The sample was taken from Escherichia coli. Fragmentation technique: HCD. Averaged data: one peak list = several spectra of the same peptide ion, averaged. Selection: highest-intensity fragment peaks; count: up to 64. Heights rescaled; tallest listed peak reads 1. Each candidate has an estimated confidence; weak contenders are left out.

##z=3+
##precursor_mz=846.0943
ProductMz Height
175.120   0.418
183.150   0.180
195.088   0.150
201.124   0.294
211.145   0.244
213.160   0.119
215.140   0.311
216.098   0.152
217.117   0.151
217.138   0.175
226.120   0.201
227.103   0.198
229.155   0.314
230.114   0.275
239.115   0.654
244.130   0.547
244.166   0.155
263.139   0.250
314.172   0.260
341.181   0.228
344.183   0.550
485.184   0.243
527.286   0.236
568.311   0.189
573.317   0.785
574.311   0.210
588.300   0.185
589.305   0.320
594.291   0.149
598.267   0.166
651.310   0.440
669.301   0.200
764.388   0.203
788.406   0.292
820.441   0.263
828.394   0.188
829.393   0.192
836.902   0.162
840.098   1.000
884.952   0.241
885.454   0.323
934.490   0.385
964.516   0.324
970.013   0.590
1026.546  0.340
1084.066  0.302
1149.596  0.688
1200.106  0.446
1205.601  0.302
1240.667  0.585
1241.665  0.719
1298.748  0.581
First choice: HTMDIAVEAGNLAQAIGRN[Deamidated]GQNVR
Confidence in the match: high
Calculated monoisotopic mass: 2535.2612 Da; Share of listed intensity explained: 45%; Bond coverage: 10 of 23
Labelled peaks: 175.120 y1; 239.115 b2; 485.184 b4; 573.317 y5; 574.311 y5+i; 598.267 b5; 651.310 b6-18; 669.301 b6; 820.441 y16^2; 840.098 prec-18^3; 884.952 y17^2; 885.454 y17^2+i; 934.490 y18^2; 970.013 y19^2; 1026.546 y20^2; 1084.066 y21^2; 1149.596 y22^2; 1200.106 y23^2